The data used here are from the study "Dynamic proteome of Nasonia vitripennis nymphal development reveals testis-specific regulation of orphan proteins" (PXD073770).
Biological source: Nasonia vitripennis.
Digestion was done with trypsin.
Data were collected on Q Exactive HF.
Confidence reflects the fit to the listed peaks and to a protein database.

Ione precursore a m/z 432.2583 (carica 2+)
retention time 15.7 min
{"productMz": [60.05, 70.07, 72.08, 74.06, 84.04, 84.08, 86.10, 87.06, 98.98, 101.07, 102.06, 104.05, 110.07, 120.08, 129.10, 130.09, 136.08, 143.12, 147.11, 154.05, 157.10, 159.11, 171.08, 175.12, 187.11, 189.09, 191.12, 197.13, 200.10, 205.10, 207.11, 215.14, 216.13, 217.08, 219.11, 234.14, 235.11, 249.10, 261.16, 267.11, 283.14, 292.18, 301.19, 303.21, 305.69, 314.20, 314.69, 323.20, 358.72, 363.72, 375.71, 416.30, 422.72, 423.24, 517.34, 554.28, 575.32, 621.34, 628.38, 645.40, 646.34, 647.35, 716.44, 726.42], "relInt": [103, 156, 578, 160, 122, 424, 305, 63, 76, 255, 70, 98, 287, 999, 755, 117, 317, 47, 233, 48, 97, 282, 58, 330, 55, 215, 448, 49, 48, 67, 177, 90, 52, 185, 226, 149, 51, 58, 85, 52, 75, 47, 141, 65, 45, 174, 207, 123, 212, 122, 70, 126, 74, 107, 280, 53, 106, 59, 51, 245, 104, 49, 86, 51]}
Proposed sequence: FAQTLKR - very high, 99%
Mods: none
Matched intensity: 45%
Bonds covered: 6 of 6
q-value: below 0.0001
Fragment assignments: 175.12 -> y1 | 303.21 -> y2 | 416.30 -> y3 | 517.34 -> y4 | 645.40 -> y5 | 323.20 -> y5++ | 716.44 -> y6 | 358.72 -> y6++ | 219.11 -> b2 | 628.38 -> y5-NH3 | 314.20 -> y5-H2O++ | 314.69 -> y5-NH3++ | 191.12 -> a2 | 74.06 -> immonium T | 84.04 -> immonium Q-NH3 | 84.08 -> immonium K-NH3 | 86.10 -> immonium L/I | 101.07 -> immonium Q | 120.08 -> immonium F